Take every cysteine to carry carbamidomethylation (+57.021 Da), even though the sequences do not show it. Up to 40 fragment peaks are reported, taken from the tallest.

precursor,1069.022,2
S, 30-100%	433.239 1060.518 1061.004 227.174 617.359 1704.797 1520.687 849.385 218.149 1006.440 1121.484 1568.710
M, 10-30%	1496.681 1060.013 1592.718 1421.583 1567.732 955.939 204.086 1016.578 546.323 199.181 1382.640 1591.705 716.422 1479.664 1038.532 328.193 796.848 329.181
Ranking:
  LLVDEANNDDNSVVALSQAK, carrying a sodium ion in place of a proton (+21.982 Da) at an undetermined site, probability 90%
Organism: Nasonia vitripennis
Fragment ions:
mz,ion
199.181,a2
218.149,y2
227.174,b2
329.181,y3-NH3
433.239,y4
546.323,y5
617.359,y6
716.422,y7
955.939,y18++
1006.440,b9
1016.578,y10
1060.013,precursor-H2O++
1060.518,precursor-NH3++
1121.484,b10
1382.640,y13
1479.664,y14-NH3
1496.681,y14
1520.687,b14
1567.732,y15
1591.705,b15
1592.718,b15 M+1
1704.797,b16

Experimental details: Organism(s): Nasonia vitripennis. The peptides come from proteins digested with trypsin. The spectra were recorded on Q Exactive HF.